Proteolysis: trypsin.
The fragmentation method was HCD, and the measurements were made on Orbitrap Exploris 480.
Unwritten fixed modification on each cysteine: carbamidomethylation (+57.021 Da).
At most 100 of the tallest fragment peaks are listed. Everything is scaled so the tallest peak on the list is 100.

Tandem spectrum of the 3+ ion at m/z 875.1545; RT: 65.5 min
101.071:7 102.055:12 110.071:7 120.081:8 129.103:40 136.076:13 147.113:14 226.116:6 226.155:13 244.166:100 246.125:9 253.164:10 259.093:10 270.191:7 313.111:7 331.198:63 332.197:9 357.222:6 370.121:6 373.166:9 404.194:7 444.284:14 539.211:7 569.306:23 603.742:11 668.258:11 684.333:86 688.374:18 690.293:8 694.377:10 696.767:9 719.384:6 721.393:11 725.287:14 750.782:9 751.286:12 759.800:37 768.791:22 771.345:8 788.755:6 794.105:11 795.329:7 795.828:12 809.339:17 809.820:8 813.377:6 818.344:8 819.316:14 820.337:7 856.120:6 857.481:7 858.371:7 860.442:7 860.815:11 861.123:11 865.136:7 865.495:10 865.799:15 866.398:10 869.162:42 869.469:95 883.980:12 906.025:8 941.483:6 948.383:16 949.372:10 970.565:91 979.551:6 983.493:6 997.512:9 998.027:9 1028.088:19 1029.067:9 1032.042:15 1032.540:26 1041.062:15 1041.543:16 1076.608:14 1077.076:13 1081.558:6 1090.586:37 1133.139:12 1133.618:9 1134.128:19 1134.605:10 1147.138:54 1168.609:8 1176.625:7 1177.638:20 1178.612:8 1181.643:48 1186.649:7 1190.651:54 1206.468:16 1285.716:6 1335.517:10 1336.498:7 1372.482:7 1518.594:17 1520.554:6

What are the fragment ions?
101.071  immonium Q
102.055  immonium E
129.103  y1-H2O
147.113  y1
226.155  y2-H2O
244.166  y2
253.164  b2-NH3
270.191  b2
331.198  y3
357.222  b3
444.284  y4
569.306  b5
684.333  b6
719.384  b12^2
813.377  b7
869.162  prec-H2O^3
869.469  prec-NH3^3
883.980  b15^2
906.025  y17^2
970.565  y18^2
1028.088  y19^2
1032.042  b19-H2O^2
1032.540  b19-NH3^2
1041.062  b19^2
1077.076  y20-NH3^2
1090.586  b20^2
1134.128  y21^2
1147.138  b21^2
1168.609  y22-H2O^2
1177.638  y22^2
1181.643  b22-H2O^2
1186.649  y12
1190.651  b22^2
1285.716  y13

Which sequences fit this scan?
LRSPDDERKQIVTVEGGLSVISPK - confident, 99%